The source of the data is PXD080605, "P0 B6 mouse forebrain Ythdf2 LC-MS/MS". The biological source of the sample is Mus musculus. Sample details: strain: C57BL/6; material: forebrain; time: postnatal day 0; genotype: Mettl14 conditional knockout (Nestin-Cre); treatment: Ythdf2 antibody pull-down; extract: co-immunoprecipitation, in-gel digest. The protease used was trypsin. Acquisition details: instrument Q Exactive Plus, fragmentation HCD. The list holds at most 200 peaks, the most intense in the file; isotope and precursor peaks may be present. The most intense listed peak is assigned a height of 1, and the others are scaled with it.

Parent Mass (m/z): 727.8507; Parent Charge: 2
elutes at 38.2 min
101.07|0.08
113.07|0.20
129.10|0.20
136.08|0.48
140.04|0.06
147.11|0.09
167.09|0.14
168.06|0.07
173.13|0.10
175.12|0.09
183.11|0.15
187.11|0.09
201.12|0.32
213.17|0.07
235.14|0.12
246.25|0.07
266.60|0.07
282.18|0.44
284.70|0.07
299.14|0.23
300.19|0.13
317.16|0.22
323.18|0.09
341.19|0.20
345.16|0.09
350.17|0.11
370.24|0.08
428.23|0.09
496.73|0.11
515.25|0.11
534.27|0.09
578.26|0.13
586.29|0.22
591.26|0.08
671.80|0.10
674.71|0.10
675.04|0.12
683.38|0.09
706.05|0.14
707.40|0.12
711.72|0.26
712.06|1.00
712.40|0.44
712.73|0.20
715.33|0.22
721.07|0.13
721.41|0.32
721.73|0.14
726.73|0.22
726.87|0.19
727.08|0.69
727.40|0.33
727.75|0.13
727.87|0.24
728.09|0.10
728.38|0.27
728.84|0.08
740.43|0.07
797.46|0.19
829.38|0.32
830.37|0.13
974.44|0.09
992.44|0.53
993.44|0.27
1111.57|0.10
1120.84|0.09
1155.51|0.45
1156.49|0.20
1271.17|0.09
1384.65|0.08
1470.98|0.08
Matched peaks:
147.11 y1
341.19 y2
428.23 y3
515.25 y4
586.29 y5
715.33 y6
829.38 y7
992.44 y8
496.73 y8^2
1155.51 y9
578.26 y9^2
201.12 b2
300.19 b3
129.10 y1-H2O
974.44 y8-H2O
183.11 b2-H2O
282.18 b3-H2O
173.13 a2
350.17 internal-SVY
136.08 immonium Y
993.44 y8 iso1
Top candidate: ISVYYNEASSH[Carbamidomethyl]K (good, 90%)
PTMs: carbamidomethylation on H11; Molecular formula: C64H95N17O22; Theoretical neutral mass: 1453.6838 Da; Explained intensity: 36%; Bonds covered: 10 of 11; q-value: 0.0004; Protein match: Tubulin beta-3 chain (Tubb3, Q9ERD7); Position in protein: 47-58; Precursor neutral mass: 1453.687 Da; Residues the ladder does not order: I1-S2